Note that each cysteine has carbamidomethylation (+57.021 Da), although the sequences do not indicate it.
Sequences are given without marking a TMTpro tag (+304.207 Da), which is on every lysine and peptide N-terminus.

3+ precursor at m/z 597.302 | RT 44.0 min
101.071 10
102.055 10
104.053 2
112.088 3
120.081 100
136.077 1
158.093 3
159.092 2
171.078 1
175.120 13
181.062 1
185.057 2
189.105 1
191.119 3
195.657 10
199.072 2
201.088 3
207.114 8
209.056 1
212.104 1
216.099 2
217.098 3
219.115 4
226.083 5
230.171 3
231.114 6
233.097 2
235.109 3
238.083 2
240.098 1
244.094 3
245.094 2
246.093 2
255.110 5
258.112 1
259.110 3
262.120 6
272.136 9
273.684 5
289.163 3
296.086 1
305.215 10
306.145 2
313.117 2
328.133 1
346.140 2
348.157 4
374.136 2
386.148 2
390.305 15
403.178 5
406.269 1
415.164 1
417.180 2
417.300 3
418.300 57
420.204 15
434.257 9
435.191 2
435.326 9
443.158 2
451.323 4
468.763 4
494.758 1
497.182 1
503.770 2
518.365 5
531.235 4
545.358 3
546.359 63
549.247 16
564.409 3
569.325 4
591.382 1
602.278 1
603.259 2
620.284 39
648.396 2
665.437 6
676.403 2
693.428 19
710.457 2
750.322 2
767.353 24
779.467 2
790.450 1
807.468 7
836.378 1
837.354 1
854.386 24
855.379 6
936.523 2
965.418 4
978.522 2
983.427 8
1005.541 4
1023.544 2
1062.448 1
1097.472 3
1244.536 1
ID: IQFNESFAEMNR 99%
Elemental formula: C72[13C]7H121N19[15N]2O24S
Calculated monoisotopic mass: 1788.8790 Da
Explained intensity: 81%
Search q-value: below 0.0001
Protein: Cytochrome c oxidase subunit 4 isoform 1, mitochondrial (Cox4i1, P19783)
Protein's organism: Mus musculus
Fragment matches: immonium Q = 101.071; immonium E = 102.055; immonium M = 104.053; immonium R-NH3 = 112.088; immonium F = 120.081; y1-NH3 = 158.093; y1 = 175.120; int. FA-CO = 191.119; int. AE = 201.088; int. SF-CO = 207.114; int. NE-CO = 216.099; int. SF-H2O = 217.098; int. FA = 219.115; int. NE-H2O = 226.083; int. SF = 235.109; int. NE = 244.094; int. MN = 246.093; int. FN = 262.120; y2-NH3 = 272.136; y2 = 289.163; cleaved tag = 305.215; int. SFA = 306.145; int. FAE = 348.157; a1 = 390.305; y3-NH3 = 403.178; b1 = 418.300; y3 = 420.204; int. ESFA = 435.191; a2 = 518.365; y4-H2O = 531.235; b2 = 546.359; y4 = 549.247; y5-H2O = 602.278; y5-NH3 = 603.259; y5 = 620.284; a3 = 665.437; b3-NH3 = 676.403; b3 = 693.428; y6-NH3 = 750.322; y6 = 767.353; b4-NH3 = 790.450; b4 = 807.468; y7-H2O = 836.378; y7-NH3 = 837.354; y7 = 854.386; b5 = 936.523; y8-H2O = 965.418; y8 = 983.427; b6-H2O = 1005.541; b6 = 1023.544; y9 = 1097.472; y10 = 1244.536

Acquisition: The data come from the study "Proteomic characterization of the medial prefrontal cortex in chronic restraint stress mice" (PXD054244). The biological material was derived from Mus musculus. The sample: material: medial prefrontal cortex. The digesting enzyme was trypsin. MS instrument: Orbitrap Fusion Lumos.